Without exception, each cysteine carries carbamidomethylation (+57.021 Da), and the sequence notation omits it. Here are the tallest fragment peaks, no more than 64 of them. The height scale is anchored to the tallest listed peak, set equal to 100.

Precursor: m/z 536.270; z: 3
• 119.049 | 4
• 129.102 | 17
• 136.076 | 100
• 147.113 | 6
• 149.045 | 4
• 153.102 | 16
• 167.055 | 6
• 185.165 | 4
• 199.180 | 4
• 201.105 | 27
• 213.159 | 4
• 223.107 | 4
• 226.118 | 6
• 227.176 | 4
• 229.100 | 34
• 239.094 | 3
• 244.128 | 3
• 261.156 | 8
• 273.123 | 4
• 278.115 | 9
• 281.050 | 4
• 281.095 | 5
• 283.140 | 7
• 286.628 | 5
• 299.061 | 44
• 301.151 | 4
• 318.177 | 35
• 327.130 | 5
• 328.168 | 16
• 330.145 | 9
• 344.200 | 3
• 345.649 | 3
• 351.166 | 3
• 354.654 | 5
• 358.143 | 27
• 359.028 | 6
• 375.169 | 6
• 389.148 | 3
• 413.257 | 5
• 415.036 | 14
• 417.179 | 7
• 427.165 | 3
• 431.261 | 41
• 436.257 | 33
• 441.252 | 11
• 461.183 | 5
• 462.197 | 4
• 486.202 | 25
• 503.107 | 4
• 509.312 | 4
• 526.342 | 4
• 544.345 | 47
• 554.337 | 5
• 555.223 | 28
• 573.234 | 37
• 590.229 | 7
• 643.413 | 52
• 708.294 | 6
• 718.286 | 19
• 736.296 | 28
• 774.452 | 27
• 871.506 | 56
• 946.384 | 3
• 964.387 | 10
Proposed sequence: PMEQSYPMVLLGNK - very strong
Protein match: Ras-related protein Rab-7b (RAB7B, Q96AH8) | Position in protein: 112-125 | Taxon: Homo sapiens | Precursor neutral mass: 1605.788 Da
Fragment matches: [(147.113, "y1"), (261.156, "y2"), (318.177, "y3"), (431.261, "y4"), (544.345, "y5"), (643.413, "y6"), (774.452, "y7"), (871.506, "y8"), (436.257, "y8^2"), (229.100, "b2"), (358.143, "b3"), (486.202, "b4"), (573.234, "b5"), (736.296, "b6"), (964.387, "b8"), (129.102, "y1-18"), (244.128, "y2-17"), (301.151, "y3-17"), (555.223, "b5-18"), (718.286, "b6-18"), (946.384, "b8-18"), (201.105, "a2"), (330.145, "a3"), (185.165, "int. VL-28"), (199.180, "int. LL-28"), (213.159, "int. VL"), (227.176, "int. LL"), (328.168, "int. PMV"), (344.200, "int. MVL"), (389.148, "int. MEQ"), (441.252, "int. PMVL"), (554.337, "int. PMVLL"), (136.076, "immonium Y")]

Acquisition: Source species: Homo sapiens. Ion dissociation was performed by HCD.